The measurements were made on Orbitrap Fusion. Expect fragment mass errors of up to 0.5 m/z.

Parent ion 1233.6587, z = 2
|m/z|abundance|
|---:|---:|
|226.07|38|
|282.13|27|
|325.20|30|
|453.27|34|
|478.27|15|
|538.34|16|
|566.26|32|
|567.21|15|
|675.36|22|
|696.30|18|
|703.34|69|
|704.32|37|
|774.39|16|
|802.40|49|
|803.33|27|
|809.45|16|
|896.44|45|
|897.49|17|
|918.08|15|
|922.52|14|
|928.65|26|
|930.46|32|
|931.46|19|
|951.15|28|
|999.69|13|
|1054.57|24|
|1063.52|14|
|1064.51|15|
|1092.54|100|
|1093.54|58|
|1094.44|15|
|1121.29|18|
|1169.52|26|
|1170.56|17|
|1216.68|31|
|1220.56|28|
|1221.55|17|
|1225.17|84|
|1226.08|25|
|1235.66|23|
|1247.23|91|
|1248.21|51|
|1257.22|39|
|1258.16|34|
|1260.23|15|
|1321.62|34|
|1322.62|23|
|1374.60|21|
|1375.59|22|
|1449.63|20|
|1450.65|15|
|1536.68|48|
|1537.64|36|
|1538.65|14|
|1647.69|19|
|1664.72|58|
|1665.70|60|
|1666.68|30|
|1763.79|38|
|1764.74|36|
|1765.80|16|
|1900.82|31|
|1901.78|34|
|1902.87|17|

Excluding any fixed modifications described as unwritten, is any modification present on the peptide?
Yes, namely a heavy SILAC label on R22.

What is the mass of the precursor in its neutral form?
2465.303 Da, obtained as 2 × (m/z − 1.00728).

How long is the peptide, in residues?
Its length is 22 residues.

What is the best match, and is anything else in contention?
1. PQVQLHVQSQTQPVSLANTQPR[Label:13C(6)15N(4)] - 0.99

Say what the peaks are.
226.07 b2, 282.13 y2, 325.20 b3, 453.27 b4, 538.34 a5, 566.26 b5, 567.21 b5 iso1, 675.36 a6, 696.30 y6, 703.34 b6, 704.32 b6 iso1, 774.39 a7, 802.40 b7, 803.33 b7 iso1, 809.45 y7, 896.44 y8, 897.49 y8 iso1, 930.46 b8, 931.46 b8 iso1, 951.15 y17 2+, 1092.54 y10, 1093.54 y10 iso1, 1121.29 y20 2+, 1220.56 y11, 1221.55 y11 iso1, 1321.62 y12, 1322.62 y12 iso1, 1374.60 b12, 1375.59 b12 iso1, 1449.63 y13, 1450.65 y13 iso1, 1536.68 y14, 1537.64 y14 iso1, 1647.69 y15-NH3, 1664.72 y15, 1665.70 y15 iso1, 1763.79 y16, 1764.74 y16 iso1, 1900.82 y17, 1901.78 y17 iso1

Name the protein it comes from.
Zyxin (ZYX, Q15942), residues 232 to 253.

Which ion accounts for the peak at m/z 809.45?
Ion: y7. m/z: 809.45. Corresponds to the last 7 residues (LANTQPR), charge 1+.

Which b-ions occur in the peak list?
b2, b3, b4, b5, b6, b7, b8 and b12.

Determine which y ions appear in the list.
y2, y6, y7, y8, y10, y11, y12, y13, y14, y15, y16, y17 and y20.